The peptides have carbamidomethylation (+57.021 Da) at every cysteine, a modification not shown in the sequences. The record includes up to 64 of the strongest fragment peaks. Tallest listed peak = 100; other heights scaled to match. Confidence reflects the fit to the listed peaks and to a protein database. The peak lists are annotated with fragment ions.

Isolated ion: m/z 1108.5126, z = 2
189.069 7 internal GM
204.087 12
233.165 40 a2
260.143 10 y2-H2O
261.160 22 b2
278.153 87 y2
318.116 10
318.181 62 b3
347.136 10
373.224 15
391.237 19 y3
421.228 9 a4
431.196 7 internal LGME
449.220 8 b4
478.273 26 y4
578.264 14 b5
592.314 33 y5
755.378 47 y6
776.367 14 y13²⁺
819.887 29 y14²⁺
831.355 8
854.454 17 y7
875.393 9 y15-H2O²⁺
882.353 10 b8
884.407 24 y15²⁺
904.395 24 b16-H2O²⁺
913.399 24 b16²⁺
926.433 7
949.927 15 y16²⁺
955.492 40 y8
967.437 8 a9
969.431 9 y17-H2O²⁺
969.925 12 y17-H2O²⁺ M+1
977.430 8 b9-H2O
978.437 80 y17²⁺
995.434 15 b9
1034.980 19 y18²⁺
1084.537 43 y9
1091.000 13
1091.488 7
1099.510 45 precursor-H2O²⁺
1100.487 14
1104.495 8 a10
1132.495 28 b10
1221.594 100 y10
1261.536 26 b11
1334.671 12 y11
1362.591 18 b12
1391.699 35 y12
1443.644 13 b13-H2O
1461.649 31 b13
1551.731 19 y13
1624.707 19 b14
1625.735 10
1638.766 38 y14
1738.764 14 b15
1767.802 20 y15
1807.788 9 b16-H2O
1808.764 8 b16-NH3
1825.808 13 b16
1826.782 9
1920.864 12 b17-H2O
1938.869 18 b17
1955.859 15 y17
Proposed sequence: FLGMESCGIHETVYNSIMK [99%]
Calculated monoisotopic mass: 2215.0112 Da
Share of listed intensity explained: 92%
Bonds covered: 17 of 18
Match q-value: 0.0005
Termini: one end was not made by the enzyme

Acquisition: The sample was prepared from Psylliodes chrysocephalus. Recorded for this sample: material: whole body, adult females (pool of 4). The protease used was trypsin. The measurements used Q Exactive as the mass spectrometer and HCD for fragmentation.